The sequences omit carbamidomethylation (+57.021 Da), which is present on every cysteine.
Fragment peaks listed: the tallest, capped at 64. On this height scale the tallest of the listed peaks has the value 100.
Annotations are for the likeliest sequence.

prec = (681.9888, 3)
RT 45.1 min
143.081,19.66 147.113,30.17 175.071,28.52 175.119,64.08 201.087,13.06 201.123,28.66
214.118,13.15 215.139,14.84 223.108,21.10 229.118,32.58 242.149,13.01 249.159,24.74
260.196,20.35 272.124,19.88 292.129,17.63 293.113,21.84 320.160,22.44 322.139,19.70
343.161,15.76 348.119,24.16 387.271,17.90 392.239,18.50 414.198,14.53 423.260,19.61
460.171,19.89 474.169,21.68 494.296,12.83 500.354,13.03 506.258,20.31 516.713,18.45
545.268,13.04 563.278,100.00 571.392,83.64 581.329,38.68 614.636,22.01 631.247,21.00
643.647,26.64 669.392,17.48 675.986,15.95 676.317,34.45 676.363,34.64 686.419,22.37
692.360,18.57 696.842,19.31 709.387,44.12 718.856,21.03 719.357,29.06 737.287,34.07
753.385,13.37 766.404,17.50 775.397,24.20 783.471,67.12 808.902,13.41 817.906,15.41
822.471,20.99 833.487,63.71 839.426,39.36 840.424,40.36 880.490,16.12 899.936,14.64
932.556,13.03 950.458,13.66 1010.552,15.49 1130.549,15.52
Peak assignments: a(2) at 175.071, y(1) at 175.119, b(3)-H2O at 348.119, y(3) at 387.271, y(7)^2 at 392.239, y(4) at 500.354, y(5) at 571.392, y(16)^3 at 614.636, y(17)^3 at 643.647, y(6)-NH3 at 669.392, p-H2O^3 at 675.986, p-NH3^3 at 676.317, y(6) at 686.419, y(13)^2 at 718.856, y(13)^2 isotope at 719.357, y(14)^2 at 775.397, y(7) at 783.471, y(8)-NH3 at 880.490
Likeliest peptide: DSYEIATEISNPDAILVR with a calcium ion in place of two protons (+37.947 Da) (unlocalised), probability 0.40
Neutral mass: 2042.945 Da

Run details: The sample: organism: SEM1b microbial consortium (Ruminiclostridium thermocellum, Coprothermobacter proteolyticus, Methanothermobacter thermautotrophicus and others); material: cells from culture; medium: spruce cellulose medium; time: 13 h. Proteins were proteolysed with trypsin. How were the spectra acquired? On Q Exactive, using HCD.